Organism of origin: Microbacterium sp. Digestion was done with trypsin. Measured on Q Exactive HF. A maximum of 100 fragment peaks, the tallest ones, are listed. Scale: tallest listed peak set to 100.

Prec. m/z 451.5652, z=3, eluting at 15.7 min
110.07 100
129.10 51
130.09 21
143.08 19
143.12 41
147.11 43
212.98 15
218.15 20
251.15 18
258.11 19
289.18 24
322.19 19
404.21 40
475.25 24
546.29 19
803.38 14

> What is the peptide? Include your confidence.
VALHEADAAADAAK, probability 0.99

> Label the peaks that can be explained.
110.07	imm. H
129.10	y1-H2O
130.09	y1-NH3
143.08	internal AA
143.12	a2
147.11	y1
218.15	y2
251.15	internal LH
258.11	internal ADA
289.18	y3
322.19	internal ALH
404.21	y4
475.25	y5
546.29	y6
803.38	y9

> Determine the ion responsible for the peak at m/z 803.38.
At m/z 803.38 the ion is y9, which denotes the last 9 residues (ADAAADAAK), charge 1+.

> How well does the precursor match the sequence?
Taking 451.5650 as the calculated m/z, the error equals +0.4 ppm.

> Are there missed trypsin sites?
Count: 0.

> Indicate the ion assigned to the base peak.
The m/z 110.07 peak is imm. H, meaning the immonium ion of histidine.